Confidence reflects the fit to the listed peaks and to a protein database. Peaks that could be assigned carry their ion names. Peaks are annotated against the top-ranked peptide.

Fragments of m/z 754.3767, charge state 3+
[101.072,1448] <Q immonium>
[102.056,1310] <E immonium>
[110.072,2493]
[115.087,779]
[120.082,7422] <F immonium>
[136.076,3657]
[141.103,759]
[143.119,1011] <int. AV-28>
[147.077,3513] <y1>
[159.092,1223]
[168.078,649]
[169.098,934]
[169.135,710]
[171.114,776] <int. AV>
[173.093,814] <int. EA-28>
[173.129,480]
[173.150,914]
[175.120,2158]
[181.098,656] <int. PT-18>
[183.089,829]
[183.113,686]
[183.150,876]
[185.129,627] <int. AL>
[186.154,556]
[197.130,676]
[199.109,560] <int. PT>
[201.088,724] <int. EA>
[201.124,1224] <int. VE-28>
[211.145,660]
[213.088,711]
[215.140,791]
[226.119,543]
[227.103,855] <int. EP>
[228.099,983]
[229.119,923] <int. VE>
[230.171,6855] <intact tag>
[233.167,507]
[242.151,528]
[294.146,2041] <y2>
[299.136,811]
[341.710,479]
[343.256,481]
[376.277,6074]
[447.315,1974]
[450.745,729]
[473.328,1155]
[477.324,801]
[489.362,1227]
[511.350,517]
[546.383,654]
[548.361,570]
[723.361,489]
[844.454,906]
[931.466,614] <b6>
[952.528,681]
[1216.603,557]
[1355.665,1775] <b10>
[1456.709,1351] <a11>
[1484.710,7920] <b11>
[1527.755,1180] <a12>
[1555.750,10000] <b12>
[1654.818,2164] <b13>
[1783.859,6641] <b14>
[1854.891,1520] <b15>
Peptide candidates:
#1 (+229.16)-MMRPGEPPTEEAVEALFQ	0.99
Formula: C96[13C]4H158N23[15N]O31S2
Theoretical neutral mass: 2260.1071 Da
Explained intensity: 61%
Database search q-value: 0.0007
From protein: DNA-directed RNA polymerase subunit beta (rpoB, Q0K606)
Location: 373-390
Peptide ends: one end was not made by the enzyme
Stretches of unproven order: M1-E6, P7-E10

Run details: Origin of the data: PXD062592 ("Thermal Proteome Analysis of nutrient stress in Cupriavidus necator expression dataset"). Source organism: Cupriavidus necator H16. Sample details: strain: H16; material: cells. Enzyme: trypsin. The mass spectrometer was Q Exactive. Fragment m/z values are singly charged equivalents where a charge could be assigned, and as recorded otherwise.